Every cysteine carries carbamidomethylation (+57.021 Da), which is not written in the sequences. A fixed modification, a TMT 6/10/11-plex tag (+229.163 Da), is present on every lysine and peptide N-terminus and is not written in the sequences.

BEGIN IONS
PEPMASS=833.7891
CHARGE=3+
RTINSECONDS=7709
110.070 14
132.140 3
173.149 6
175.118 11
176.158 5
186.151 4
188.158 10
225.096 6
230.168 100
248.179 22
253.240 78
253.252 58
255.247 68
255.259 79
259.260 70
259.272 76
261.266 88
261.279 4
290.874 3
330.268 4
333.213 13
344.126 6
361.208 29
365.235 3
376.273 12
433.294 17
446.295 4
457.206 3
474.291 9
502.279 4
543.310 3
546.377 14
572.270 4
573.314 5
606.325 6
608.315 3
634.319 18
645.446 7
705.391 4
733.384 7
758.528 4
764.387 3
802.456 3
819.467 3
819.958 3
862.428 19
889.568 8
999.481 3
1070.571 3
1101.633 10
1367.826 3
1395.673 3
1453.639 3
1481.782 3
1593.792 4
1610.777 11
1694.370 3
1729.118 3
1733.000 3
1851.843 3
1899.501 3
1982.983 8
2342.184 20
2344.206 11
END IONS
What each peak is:
m/z 376.273: y1 +K
m/z 433.294: y2 +G
m/z 546.377: y3 +L
m/z 645.446: y4 +V
m/z 758.528: y5 +L
m/z 889.568: y6 +M
m/z 1101.633: y8 +PD
m/z 819.467: y13 2+
m/z 361.208: b1 +M
m/z 474.291: b2 +L
m/z 634.319: b3 +C
m/z 733.384: b4 +V
m/z 862.428: b5 +E
m/z 999.481: b6 +H
m/z 572.270: b8 2+ +SG
m/z 1610.777: b12
m/z 333.213: a1
m/z 446.295: a2
m/z 606.325: a3
m/z 705.391: a4
m/z 344.126: internal-PDM
m/z 457.206: internal-PDML
m/z 110.070: imm H
m/z 230.168: cleaved tag
Peptide call: MLCVEHSGVRPDMLVLGK
Match confidence: very high, 99%
Could also be: nothing close
Mods: only the fixed ones
Elemental formula: C103[13C]8H189N27[15N]2O29S3
Monoisotopic mass: 2498.3577 Da
Matched intensity: 32%
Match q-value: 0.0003
Observed mass: 2498.345 Da

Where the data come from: The sample is from Mytilus galloprovincialis. Digested with trypsin. Recorded on LTQ Orbitrap Elite.